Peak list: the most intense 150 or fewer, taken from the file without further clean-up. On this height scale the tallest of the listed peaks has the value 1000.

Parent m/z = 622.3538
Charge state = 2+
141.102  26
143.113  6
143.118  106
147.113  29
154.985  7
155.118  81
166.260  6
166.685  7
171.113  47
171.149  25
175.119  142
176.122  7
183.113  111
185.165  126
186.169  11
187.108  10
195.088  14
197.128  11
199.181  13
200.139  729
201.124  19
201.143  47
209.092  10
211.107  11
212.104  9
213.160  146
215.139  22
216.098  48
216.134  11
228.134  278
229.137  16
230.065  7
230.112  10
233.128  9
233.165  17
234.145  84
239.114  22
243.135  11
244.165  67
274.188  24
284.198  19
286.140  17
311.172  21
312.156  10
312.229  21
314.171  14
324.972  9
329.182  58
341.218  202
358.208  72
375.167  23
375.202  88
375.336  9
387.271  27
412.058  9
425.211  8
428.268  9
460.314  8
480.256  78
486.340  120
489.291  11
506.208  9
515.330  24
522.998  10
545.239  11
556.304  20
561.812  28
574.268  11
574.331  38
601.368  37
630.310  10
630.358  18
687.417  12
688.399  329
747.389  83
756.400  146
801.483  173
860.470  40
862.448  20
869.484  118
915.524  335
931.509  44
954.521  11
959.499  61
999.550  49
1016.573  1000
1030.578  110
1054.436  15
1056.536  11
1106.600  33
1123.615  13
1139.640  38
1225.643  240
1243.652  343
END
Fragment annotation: 175.119 y1 +R; 274.188 y2 +V; 387.271 y3 +I; 486.340 y4 +V; 601.368 y5 +D; 688.399 y6 +S; 801.483 y7 +L; 915.524 y8 +N; 1016.573 y9 +T; 228.134 b2 +NI; 329.182 b3 +T; 556.304 b5 +NL; 999.550 y9-NH3; 211.107 b2-NH3; 311.172 b3-H2O; 312.156 b3-NH3; 425.211 b4-H2O; 200.139 a2; 183.113 int(LS-H2O); 185.165 int(VI-CO); 197.128 int(IT-H2O); 201.124 int(LS); 213.160 int(VI); 215.139 int(IT); 216.098 int(TN); 312.229 int(VIV); 176.122 y1 M+1; 186.169 int(VI-CO) M+1; 201.143 a2 M+1; 229.137 b2 M+1
Candidates, best first:
- NITNLSDVIVR (0.99)
Chemical formula: C53H94N16O18; Monoisotopic mass: 1242.6932 Da; Share of listed intensity explained: 59%; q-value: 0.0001; Organism: Mus musculus

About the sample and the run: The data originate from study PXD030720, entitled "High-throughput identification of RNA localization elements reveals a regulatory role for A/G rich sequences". The biological source of the sample is Mus musculus. Experimental condition: material: RNA pull-down eluate from differentiated neuronal cell lysate; extract: desthiobiotinylated RNA affinity purification. Cleavage enzyme: trypsin. Acquisition was done on Q Exactive HF. Charge deconvolution was applied to those fragments whose charge was readable.